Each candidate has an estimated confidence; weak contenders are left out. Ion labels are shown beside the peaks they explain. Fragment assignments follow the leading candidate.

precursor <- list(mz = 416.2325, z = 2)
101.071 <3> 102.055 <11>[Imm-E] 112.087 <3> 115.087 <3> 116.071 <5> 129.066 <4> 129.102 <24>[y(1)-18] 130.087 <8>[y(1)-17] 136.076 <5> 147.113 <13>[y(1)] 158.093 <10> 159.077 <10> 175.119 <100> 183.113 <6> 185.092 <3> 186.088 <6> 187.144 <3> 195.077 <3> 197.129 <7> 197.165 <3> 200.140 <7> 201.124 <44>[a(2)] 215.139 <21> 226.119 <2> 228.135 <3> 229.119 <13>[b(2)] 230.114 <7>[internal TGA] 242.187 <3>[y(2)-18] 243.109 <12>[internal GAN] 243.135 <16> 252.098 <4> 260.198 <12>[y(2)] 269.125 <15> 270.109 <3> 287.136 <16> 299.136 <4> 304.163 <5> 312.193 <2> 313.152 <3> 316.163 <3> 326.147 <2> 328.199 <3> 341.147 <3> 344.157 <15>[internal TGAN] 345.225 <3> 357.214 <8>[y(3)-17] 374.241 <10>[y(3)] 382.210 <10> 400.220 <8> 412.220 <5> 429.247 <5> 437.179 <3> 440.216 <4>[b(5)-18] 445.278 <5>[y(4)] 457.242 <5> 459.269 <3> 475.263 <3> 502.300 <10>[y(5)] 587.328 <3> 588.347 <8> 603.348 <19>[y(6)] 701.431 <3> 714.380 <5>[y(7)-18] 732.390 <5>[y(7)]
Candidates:
  VETGANLK (99%)
Modified residues: none | Molecular formula: C35H62N10O13 | Monoisotopic mass: 830.4498 Da | Share of listed intensity explained: 40% | Backbone bonds with an ion: 7 of 7 | Source protein: UDP-N-acetylenolpyruvoylglucosamine reductase (murB, Q8RDQ3) | Residues: 84-91 | Taxon: Fusobacterium nucleatum | Precursor neutral mass: 830.450 Da

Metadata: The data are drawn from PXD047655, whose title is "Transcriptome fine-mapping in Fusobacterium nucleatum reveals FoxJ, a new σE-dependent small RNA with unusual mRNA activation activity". The biological source of the sample is Fusobacterium nucleatum subsp. nucleatum ATCC 23726. The sample: strain: ATCC 23726; material: cells; genome: NZ_CP028109.1. The proteins had been digested by trypsin. Mass spectrometer Orbitrap Fusion, fragmentation HCD.